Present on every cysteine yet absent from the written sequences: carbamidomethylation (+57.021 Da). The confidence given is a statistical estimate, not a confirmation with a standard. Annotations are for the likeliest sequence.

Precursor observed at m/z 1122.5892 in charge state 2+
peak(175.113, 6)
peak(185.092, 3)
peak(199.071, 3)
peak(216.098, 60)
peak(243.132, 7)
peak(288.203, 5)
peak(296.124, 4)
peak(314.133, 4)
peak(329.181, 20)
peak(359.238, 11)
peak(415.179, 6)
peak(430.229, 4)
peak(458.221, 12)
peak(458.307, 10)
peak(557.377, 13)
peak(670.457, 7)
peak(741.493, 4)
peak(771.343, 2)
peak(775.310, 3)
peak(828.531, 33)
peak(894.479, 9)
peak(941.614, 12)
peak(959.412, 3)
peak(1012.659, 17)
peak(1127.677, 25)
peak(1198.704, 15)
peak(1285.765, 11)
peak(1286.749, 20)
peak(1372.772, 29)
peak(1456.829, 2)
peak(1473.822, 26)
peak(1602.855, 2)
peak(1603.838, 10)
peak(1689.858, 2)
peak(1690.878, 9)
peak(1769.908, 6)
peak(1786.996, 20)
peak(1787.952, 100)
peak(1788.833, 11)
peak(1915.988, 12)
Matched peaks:
216.098	b2
828.531	y8
1372.772	y14
1473.822	y15
1127.677	y11
329.181	b3
1012.659	y10
1198.704	y12
557.377	y5
941.614	y9
458.221	b4
1915.988	y19
1285.765	y13
359.238	y3
458.307	y4
670.457	y6
243.132	internal-IE
1769.908	y18-NH3
415.179	internal-PSET
288.203	y2
296.124	internal-EPS-H2O
430.229	a4
741.493	y7
314.133	internal-EPS
199.071	b2-NH3
185.092	internal-PS
1602.855	y16
771.343	b7
Leading candidate: SQIEPSETSSADAISAIVVALR
Estimated confidence: very high, 99%
Chemical formula: C95H162N26O36
Error: -0.3 ppm
Share of listed intensity explained: 65%
Bond coverage: 18 of 21
Protein match: ATP-dependent DNA helicase II subunit 2 (SMACR_00164, A0A8S8ZHS4)
Position in protein: 97-118
Species: Sordaria macrospora
Order not shown by the fragments: S1-Q2, P5-S6, L21-R22

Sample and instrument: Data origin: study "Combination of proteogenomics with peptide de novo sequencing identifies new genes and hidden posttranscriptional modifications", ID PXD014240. The sample is from Sordaria macrospora. Conditions of this sample: strain: R19027 (wild type); genotype: wild type; genome: PRJNA391581; material: mycelium; time: 7 days; medium: BMM liquid medium; method: trypsin digestion, pH 8. The proteins were cleaved with trypsin.